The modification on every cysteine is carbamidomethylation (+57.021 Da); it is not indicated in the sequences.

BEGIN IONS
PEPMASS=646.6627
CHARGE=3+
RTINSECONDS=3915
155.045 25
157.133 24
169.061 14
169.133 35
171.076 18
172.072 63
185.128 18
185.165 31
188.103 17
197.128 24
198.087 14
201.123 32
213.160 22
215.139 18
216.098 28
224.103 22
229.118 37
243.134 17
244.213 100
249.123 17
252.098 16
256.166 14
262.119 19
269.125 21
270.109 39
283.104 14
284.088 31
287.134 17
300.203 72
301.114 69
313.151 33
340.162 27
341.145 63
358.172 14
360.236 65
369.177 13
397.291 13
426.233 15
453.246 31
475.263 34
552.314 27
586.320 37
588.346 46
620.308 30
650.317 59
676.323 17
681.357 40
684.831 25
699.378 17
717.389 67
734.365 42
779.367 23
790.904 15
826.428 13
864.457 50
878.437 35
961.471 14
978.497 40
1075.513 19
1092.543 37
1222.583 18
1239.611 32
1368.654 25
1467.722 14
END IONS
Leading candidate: QSAAIVEFNNFEIDGRK
Assignment confidence: very high
Other contenders: none found
Modifications: none; Molecular formula: C85H132N24O28; Calculated monoisotopic mass: 1936.9643 Da; Matched intensity: 61%; Cleavages seen: 13 of 16; Taxon: Entamoeba histolytica; Neutral mass: 1936.966 Da; Order not fixed by the main ion series: Q1-S2, G15-K17
Fragment ions: 717.389 y6 | 360.236 y3 | 341.145 b4-17 | 864.457 y7 | 588.346 y5 | 734.365 y12^2 | 978.497 y8 | 681.357 b7-18 | 270.109 b3-17 | 229.118 internal VE | 1092.543 y9 | 475.263 y4 | 201.123 internal VE-28 | 1239.611 y10 | 453.246 b5-18 | 185.165 internal IV-28 | 620.308 y10^2 | 216.098 b2 | 552.314 b6-18 | 340.162 b4-18 | 1368.654 y11 | 684.831 y11^2 | 157.133 internal AI-28 | 213.160 internal IV | 269.125 b3-18 | 1075.513 y9-17 | 262.119 internal FN | 185.128 internal AI | 215.139 internal EI-28 | 1222.583 y10-17 | 676.323 y11-17^2 | 287.134 b3 | 243.134 internal EI | 188.103 a2 | 790.904 y13^2 | 198.087 b2-18 | 256.166 internal AAI | 1467.722 y12 | 358.172 b4 | 961.471 y8-17 | 826.428 y14^2

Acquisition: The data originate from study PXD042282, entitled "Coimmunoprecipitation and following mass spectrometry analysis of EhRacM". The sample comes from Entamoeba histolytica HM-1:IMSS. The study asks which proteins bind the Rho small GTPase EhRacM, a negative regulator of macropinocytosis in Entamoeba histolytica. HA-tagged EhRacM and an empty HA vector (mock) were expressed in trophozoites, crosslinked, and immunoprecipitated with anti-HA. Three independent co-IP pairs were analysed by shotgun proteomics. The sample: strain: HM-1:IMSS; material: trophozoites; genotype: HA-EhRacM overexpression; treatment: DSP crosslinking; medium: BIS medium; extract: anti-HA co-immunoprecipitation eluate. The digestion used trypsin. Acquired on Orbitrap Fusion Lumos.